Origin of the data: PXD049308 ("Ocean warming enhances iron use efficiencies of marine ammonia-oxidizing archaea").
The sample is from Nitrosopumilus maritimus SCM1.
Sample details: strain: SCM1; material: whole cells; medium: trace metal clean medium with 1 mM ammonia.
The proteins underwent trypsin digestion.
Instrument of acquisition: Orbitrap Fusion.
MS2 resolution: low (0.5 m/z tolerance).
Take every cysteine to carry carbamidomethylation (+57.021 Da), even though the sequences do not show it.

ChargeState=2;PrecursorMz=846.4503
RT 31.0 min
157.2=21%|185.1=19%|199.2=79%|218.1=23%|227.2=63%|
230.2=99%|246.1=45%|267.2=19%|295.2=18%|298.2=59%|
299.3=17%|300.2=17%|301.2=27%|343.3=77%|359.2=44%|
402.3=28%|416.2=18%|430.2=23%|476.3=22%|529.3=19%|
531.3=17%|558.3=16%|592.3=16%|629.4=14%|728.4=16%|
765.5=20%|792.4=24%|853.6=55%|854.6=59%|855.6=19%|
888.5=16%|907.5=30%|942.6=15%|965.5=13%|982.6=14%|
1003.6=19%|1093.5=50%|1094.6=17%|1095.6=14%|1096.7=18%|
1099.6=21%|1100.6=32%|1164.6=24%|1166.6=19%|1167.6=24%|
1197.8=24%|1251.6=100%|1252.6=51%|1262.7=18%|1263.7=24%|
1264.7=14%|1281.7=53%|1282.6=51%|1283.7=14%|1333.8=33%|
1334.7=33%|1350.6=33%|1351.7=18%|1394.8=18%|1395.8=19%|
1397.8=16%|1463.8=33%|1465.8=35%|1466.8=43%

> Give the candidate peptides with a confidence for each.
IIAIDYDQNAVDLTK (confidence 99%)

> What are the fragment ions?
476.3 is y4, 888.5 is y8, 1003.6 is y9, 1166.6 is y10, 1281.7 is y11, 1394.8 is y12, 1465.8 is y13, 227.2 is b2, 298.2 is b3, 558.3 is y5-NH3, 629.4 is y6-NH3, 1099.6 is b10-H2O, 1100.6 is b10-NH3, 199.2 is a2, 1282.6 is y11 isotope, 1395.8 is y12 isotope

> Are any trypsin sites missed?
No site was missed.